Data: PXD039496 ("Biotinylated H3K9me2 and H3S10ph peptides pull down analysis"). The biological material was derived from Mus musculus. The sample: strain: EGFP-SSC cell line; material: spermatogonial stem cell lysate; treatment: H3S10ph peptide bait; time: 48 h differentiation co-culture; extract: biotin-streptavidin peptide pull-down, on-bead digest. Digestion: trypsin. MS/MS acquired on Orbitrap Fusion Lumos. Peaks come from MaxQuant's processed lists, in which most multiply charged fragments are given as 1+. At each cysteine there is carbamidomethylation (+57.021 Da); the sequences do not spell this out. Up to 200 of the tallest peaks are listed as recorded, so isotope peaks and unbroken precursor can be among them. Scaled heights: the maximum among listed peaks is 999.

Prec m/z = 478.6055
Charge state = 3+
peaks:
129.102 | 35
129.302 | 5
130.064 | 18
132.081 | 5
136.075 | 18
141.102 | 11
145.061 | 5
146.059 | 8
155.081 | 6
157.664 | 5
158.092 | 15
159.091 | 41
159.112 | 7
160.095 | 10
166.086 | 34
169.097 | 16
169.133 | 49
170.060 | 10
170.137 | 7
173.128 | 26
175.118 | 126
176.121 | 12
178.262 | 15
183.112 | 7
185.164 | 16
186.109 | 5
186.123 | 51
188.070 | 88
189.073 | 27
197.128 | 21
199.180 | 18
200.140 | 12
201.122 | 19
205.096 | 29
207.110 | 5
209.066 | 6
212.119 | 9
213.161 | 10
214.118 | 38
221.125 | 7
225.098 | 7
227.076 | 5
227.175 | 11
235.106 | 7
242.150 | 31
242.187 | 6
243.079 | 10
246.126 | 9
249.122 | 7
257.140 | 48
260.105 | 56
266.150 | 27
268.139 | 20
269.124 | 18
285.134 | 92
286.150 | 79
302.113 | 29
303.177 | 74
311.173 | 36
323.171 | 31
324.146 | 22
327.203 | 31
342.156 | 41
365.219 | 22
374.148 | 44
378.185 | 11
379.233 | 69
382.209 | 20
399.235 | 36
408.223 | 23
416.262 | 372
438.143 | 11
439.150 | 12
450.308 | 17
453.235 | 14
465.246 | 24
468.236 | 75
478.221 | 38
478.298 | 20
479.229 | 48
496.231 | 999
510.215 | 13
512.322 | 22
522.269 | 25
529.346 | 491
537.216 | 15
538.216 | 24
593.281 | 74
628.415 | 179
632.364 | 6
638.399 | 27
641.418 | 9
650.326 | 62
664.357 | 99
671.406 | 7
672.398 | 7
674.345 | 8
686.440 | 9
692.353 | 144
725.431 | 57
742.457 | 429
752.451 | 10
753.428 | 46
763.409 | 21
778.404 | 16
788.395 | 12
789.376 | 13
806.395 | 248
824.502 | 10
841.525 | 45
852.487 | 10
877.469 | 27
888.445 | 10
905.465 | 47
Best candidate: HFGPGPVNVILQR 0.99
Modifications: none | Chemical formula: C66H104N20O16 | Theoretical neutral mass: 1432.7939 Da | Mass error: +0.5 ppm | Bonds covered: 10 of 12 | Source protein: Scm polycomb group protein like 2 (Scml2, B1AVB3) | Protein's organism: Mus musculus | Cleavage: one end was not made by the enzyme | Order taken from the database: H1-F2, P4-G5
Peak annotations: 155.081 = int. GP, 158.092 = y1-NH3, 169.133 = int. PV-CO, 170.137 = int. PV-CO M+1, 175.118 = y1, 176.121 = y1 M+1, 185.164 = int. VI-CO, 186.123 = int. VN-CO, 197.128 = int. PV, 199.180 = int. IL-CO, 205.096 = int. FG, 213.161 = int. VI, 214.118 = int. VN, 227.175 = int. IL, 242.150 = int. LQ, 257.140 = a2, 285.134 = b2, 286.150 = y2-NH3, 303.177 = y2, 311.173 = int. PVN, 324.146 = b3-H2O, 327.203 = int. NVI, 342.156 = b3, 399.235 = y3-NH3, 416.262 = y3, 453.235 = b9++, 465.246 = int. PGPVN, 468.236 = a5, 496.231 = b5, 512.322 = y4-NH3, 529.346 = y4, 593.281 = b6, 628.415 = y5, 664.357 = a7, 674.345 = b7-H2O, 692.353 = b7, 725.431 = y6-NH3, 742.457 = y6, 778.404 = a8, 806.395 = b8, 824.502 = y7-NH3, 841.525 = y7, 877.469 = a9, 905.465 = b9